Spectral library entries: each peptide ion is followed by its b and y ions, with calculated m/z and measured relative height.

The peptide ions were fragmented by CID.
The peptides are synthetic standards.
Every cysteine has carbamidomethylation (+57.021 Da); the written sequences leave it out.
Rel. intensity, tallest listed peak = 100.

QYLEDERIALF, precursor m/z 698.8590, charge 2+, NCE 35
279.170,22 y(2); 292.129,7 b(2);
350.207,3 y(3); 405.213,11 b(3);
463.292,4 y(4); 524.259,5 b(8)^2;
534.256,12 b(4); 553.298,3 y(9)^2;
559.777,60 b(9)^2; 616.320,100 b(10)^2;
619.393,11 y(5); 634.830,2 y(10)^2;
649.283,8 b(5); 748.435,40 y(6);
778.325,2 b(6); 863.462,20 y(7);
934.427,6 b(7); 992.505,20 y(8);
1047.510,8 b(8); 1105.589,22 y(9);
1118.548,26 b(9); 1231.632,3 b(10)

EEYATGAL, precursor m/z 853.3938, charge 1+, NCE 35
361.208,7 y(4); 422.156,3 b(3);
432.245,8 y(5); 493.193,8 b(4);
594.241,17 b(5); 595.309,15 y(6);
651.262,16 b(6); 722.299,100 b(7)

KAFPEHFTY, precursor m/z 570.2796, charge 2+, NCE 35
182.081,8 y(1); 200.139,4 b(2);
283.129,11 y(2); 284.132,2 y(4)^2;
347.208,7 b(3); 348.653,3 y(5)^2;
355.685,5 b(6)^2; 397.179,2 y(6)^2;
429.219,16 b(7)^2; 430.197,4 y(3);
470.714,36 y(7)^2; 479.743,100 b(8)^2;
506.232,2 y(8)^2; 696.299,2 y(5);
710.362,15 b(6); 793.352,18 y(6);
857.430,19 b(7); 940.420,16 y(7);
958.478,9 b(8); 1011.457,17 y(8)

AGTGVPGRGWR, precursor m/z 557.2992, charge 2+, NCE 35
175.119,21 y(1); 230.114,7 b(3);
287.135,29 b(4); 361.198,7 y(2);
364.701,79 y(6)^2; 386.203,21 b(5);
414.235,14 y(7)^2; 418.220,39 y(3);
442.746,29 y(8)^2; 470.243,4 b(10)^2;
483.256,14 b(6); 493.270,36 y(9)^2;
521.781,21 y(10)^2; 540.278,43 b(7);
574.321,4 y(4); 631.342,7 y(5);
696.379,21 b(8); 728.395,100 y(6);
753.400,14 b(9); 884.485,4 y(8);
939.480,57 b(10); 985.533,25 y(9)

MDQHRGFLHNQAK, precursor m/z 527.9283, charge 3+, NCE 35
218.150,5 y(2); 247.075,9 b(2);
299.159,16 y(5)^2; 334.650,5 b(5)^2;
346.208,3 y(3); 355.701,6 y(6)^2;
363.161,5 b(6)^2; 375.133,3 b(3);
429.235,5 y(7)^2; 436.695,25 b(7)^2;
457.746,5 y(8)^2; 460.251,23 y(4);
493.237,23 b(8)^2; 512.192,9 b(4);
535.796,20 y(9)^2; 561.767,12 b(9)^2;
597.310,39 y(5); 604.326,38 y(10)^2;
618.788,14 b(10)^2; 668.293,81 b(5);
682.817,58 b(11)^2; 710.394,23 y(6);
718.336,100 b(12)^2; 725.869,73 y(12)^2;
857.463,2 y(7); 872.383,6 b(7);
914.484,6 y(8); 985.467,11 b(8)

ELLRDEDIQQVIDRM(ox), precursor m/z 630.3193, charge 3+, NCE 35
256.663,2 b(4)^2; 275.636,1 y(4)^2;
322.154,5 y(2); 325.171,2 y(5)^2;
389.200,6 y(6)^2; 436.211,3 b(7)^2;
437.181,28 y(3); 453.229,10 y(7)^2;
492.753,7 b(8)^2; 509.771,3 y(8)^2;
512.319,2 b(4); 550.265,97 y(4);
556.783,20 b(9)^2; 567.285,4 y(9)^2;
620.812,40 b(10)^2; 649.334,32 y(5);
670.346,100 b(11)^2; 726.888,19 b(12)^2;
756.389,2 b(6); 777.392,26 y(6);
784.402,7 b(13)^2; 823.912,2 y(13)^2;
862.452,50 b(14)^2; 871.416,10 b(7);
905.451,5 y(7); 984.500,15 b(8);
1112.558,6 b(9); 1240.617,1 b(10)

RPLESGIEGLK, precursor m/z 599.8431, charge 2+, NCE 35
254.161,6 b(2); 260.197,26 y(2);
317.218,56 y(3); 320.674,2 b(6)^2;
367.245,3 b(3); 377.216,3 b(7)^2;
441.738,9 b(8)^2; 446.261,17 y(4);
470.248,16 b(9)^2; 496.288,27 b(4);
521.793,4 y(10)^2; 526.790,6 b(10)^2;
559.345,2 y(5); 583.320,6 b(5);
616.366,3 y(6); 640.341,14 b(6);
703.398,26 y(7); 753.425,33 b(7);
832.441,6 y(8); 882.468,100 b(8);
939.489,87 b(9); 945.525,8 y(9);
1042.578,39 y(10); 1052.573,92 b(10)

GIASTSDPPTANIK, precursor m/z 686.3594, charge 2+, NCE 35
242.150,3 b(3); 260.197,2 y(2);
329.182,5 b(4); 370.719,2 y(7)^2;
374.240,6 y(3); 428.232,2 y(8)^2;
430.230,3 b(5); 445.277,4 y(4);
517.262,5 b(6); 546.325,1 y(5);
565.788,4 y(11)^2; 601.307,11 y(12)^2;
632.289,57 b(7); 643.377,4 y(6);
740.430,100 y(7); 855.457,24 y(8);
927.442,3 b(10); 942.489,24 y(9);
998.479,5 b(11); 1043.537,11 y(10);
1112.522,3 b(12); 1130.569,8 y(11);
1201.606,2 y(12); 1225.606,7 b(13)

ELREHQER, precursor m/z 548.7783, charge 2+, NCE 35
175.119,7 y(1); 243.134,2 b(2);
304.162,2 y(2); 397.201,3 b(6)^2;
399.235,34 b(3); 427.715,3 y(6)^2;
432.220,4 y(3); 461.723,4 b(7)^2;
484.257,100 y(7)^2; 528.278,7 b(4);
569.279,12 y(4); 665.337,3 b(5);
698.322,7 y(5); 793.395,5 b(6);
922.438,14 b(7)

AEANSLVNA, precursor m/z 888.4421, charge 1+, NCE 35
272.124,3 b(3); 386.167,10 b(4);
416.250,3 y(4); 473.199,5 b(5);
503.282,5 y(5); 586.283,45 b(6);
617.325,7 y(6); 685.352,100 b(7);
688.362,15 y(7); 799.394,43 b(8);
817.405,3 y(8)

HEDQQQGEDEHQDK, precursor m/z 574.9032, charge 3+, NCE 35
195.603,3 y(3)^2; 255.601,11 b(4)^2;
264.132,17 y(4)^2; 267.109,22 b(2);
319.630,56 b(5)^2; 382.136,8 b(3);
383.659,28 b(6)^2; 386.167,25 y(6)^2;
390.198,11 y(3); 412.170,8 b(7)^2;
450.688,11 y(7)^2; 476.691,14 b(8)^2;
479.199,75 y(8)^2; 510.194,22 b(4);
527.257,56 y(4); 534.205,6 b(9)^2;
543.228,33 y(9)^2; 598.726,42 b(10)^2;
607.258,6 y(10)^2; 638.253,42 b(5);
656.300,22 y(5); 667.256,64 b(11)^2;
671.287,6 y(11)^2; 731.285,22 b(12)^2;
766.311,25 b(6); 771.327,56 y(6);
788.798,78 b(13)^2; 793.322,33 y(13)^2;
823.333,8 b(7); 900.369,11 y(7);
957.391,100 y(8); 1067.402,14 b(9);
1085.449,6 y(9); 1196.445,11 b(10)

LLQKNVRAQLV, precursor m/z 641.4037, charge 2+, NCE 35
227.175,10 b(2); 231.170,3 y(2);
343.221,2 y(6)^2; 348.724,1 b(6)^2;
355.234,12 b(3); 400.243,2 y(7)^2;
426.774,5 b(7)^2; 462.293,3 b(8)^2;
464.290,5 y(8)^2; 483.329,6 b(4);
526.322,40 b(9)^2; 528.320,28 y(9)^2;
582.864,100 b(10)^2; 584.862,30 y(10)^2;
586.367,27 y(5); 597.372,18 b(5);
685.436,20 y(6); 696.440,6 b(6);
799.478,76 y(7); 852.541,12 b(7);
923.578,10 b(8); 927.573,45 y(8);
1051.637,8 b(9); 1055.632,15 y(9)

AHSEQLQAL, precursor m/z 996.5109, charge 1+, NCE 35
331.198,1 y(3); 425.178,2 b(4);
553.237,13 b(5); 572.340,2 y(5);
666.321,40 b(6); 701.383,2 y(6);
788.415,3 y(7); 794.379,62 b(7);
865.416,100 b(8); 925.474,1 y(8)

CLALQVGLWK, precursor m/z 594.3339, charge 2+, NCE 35
274.122,26 b(2); 333.192,16 y(2);
345.159,47 b(3); 422.258,1 y(7)^2;
446.276,8 y(3); 458.243,16 b(4);
503.298,30 y(4); 514.319,3 y(9)^2;
586.302,51 b(5); 602.366,23 y(5);
685.370,13 b(6); 730.425,38 y(6);
742.392,5 b(7); 843.509,49 y(7);
855.476,13 b(8); 914.546,100 y(8);
1027.630,2 y(9); 1041.555,10 b(9)